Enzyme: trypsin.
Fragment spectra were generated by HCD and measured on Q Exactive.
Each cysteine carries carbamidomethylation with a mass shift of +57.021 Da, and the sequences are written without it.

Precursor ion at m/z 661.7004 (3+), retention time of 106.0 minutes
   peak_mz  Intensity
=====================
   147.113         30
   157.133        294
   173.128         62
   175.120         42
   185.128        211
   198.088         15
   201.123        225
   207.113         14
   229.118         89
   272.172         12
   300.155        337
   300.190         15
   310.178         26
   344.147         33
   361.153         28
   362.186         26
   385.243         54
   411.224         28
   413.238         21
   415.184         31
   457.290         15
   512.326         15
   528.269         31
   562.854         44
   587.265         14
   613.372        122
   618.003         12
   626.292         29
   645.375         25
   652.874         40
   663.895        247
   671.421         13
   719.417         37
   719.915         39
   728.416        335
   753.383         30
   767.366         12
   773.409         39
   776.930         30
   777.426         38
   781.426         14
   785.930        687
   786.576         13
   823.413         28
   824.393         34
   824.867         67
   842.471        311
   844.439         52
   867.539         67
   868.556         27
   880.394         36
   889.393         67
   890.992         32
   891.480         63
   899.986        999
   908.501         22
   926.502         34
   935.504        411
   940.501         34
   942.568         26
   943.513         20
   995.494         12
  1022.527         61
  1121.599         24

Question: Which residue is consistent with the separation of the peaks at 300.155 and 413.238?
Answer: The interval measures 113.083 and matches leucine or isoleucine (L/I), residue mass 113.084.

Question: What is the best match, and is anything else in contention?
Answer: LADLDETTTRPVTLGKPR
Confidence in the match: near certain, 99%
Other candidates: none

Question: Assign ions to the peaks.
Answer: [(899.986, "y16++"), (785.930, "y14++"), (935.504, "y17++"), (300.155, "b3"), (728.416, "y13++"), (842.471, "y15++"), (157.133, "a2"), (663.895, "y12++"), (201.123, "int(VT)"), (185.128, "b2"), (613.372, "y11++"), (229.118, "int(DL)"), (867.539, "y8"), (891.480, "y16-NH3++"), (173.128, "int(VT-CO)"), (385.243, "a4"), (562.854, "y10++"), (175.120, "y1"), (719.915, "y13-H2O++ M+1"), (777.426, "y14-NH3++"), (719.417, "y13-H2O++"), (926.502, "y17-H2O++"), (344.147, "int(DLD)"), (890.992, "y16-H2O++"), (528.269, "b5"), (415.184, "int(ADLD)"), (776.930, "y14-H2O++"), (413.238, "b4"), (457.290, "y4"), (512.326, "y9++"), (671.421, "y6"), (272.172, "y2")]

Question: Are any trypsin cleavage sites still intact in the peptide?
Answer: No site was missed.

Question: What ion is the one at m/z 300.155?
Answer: The ion b3 accounts for m/z 300.155: the first 3 residues (LAD), charge 1+.

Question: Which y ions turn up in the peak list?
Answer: y1, y2, y4, y6, y8, y9, y10, y11, y12, y13, y14, y15, y16 and y17.

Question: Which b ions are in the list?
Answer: b2, b3, b4 and b5.